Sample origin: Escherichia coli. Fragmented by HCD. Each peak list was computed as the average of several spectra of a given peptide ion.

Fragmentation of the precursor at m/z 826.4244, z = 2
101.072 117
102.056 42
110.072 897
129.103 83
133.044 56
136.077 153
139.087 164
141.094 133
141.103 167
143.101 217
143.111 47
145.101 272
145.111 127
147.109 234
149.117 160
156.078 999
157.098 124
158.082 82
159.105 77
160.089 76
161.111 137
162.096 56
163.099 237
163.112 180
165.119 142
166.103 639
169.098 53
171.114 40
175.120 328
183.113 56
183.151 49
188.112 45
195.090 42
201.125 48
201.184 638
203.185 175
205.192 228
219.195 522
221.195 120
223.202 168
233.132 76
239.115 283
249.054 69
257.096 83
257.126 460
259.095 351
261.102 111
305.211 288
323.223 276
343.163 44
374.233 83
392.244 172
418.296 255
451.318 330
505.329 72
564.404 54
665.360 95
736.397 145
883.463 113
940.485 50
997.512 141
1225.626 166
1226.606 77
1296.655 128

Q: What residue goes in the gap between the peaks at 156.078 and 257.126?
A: The residue matching the gap of 101.048 is threonine (T), residue mass 101.048.

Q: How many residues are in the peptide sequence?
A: Its length is 13 residues.

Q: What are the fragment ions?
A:
156.078 y1
257.126 y2
392.244 b1
505.329 b2
665.360 b3
736.397 b4
883.463 b5
940.485 b6
997.512 b7
1225.626 b9
1296.655 b10
239.115 y2-H2O
343.163 int GGLD
110.072 immonium H
133.044 immonium C(cam)
305.211 cleaved tag

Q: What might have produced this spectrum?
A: [iTRAQ8plex]-SLC[Carbamidomethyl]AFGGLDAVTH
ID confidence: confident
Other contenders: none found

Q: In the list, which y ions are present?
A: y1 and y2.

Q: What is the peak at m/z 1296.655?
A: At m/z 1296.655: b10, corresponding to the first 10 residues (SLCAFGGLDA), charge 1+.

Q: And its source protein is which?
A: Bifunctional aldehyde-alcohol dehydrogenase AdhE (adhE, P0A9Q7), residues 645 to 657.